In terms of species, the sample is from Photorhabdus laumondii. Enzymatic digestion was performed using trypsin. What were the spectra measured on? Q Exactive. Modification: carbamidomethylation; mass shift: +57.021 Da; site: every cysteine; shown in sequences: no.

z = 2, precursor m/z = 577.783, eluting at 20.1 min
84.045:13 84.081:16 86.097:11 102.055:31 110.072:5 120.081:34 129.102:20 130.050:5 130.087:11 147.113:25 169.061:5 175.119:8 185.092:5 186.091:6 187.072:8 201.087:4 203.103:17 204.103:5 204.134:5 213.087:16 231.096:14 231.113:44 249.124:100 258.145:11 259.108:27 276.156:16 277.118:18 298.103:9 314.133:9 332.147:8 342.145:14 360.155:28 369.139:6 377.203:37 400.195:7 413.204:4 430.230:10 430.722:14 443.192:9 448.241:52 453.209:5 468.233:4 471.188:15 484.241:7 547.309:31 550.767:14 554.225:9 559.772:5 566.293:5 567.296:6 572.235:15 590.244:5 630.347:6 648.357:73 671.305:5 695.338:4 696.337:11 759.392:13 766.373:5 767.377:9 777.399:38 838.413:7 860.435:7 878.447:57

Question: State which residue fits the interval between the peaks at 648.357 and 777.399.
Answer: Subtraction gives 129.042, which matches the residue mass of glutamate (E) (129.043).

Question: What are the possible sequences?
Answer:
1. EFTETVATEK (confident, 99%)

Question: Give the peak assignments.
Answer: imm. E-H2O at 84.05 | imm. K-NH3 at 84.08 | a1 at 102.06 | imm. F at 120.08 | y1-H2O at 129.10 | y1-NH3 at 130.09 | y1 at 147.11 | internal-TE-CO at 203.10 | internal-TE-CO+i at 204.10 | internal-TE-H2O at 213.09 | internal-TE at 231.10 | a2 at 249.12 | y2-H2O at 258.15 | b2-H2O at 259.11 | y2 at 276.16 | b2 at 277.12 | internal-TET-H2O at 314.13 | internal-TET at 332.15 | b3-H2O at 360.16 | y3 at 377.20 | y4-H2O at 430.23 | y8-H2O^2 at 430.72 | y4 at 448.24 | y5 at 547.31 | b5-H2O at 590.24 | y6-H2O at 630.35 | y6 at 648.36 | y7-H2O at 759.39 | y7 at 777.40 | y8-H2O at 860.44 | y8 at 878.45

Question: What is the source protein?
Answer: Aldehyde-alcohol dehydrogenase (adhE, A0A6L9JRQ6), residues 866 to 875.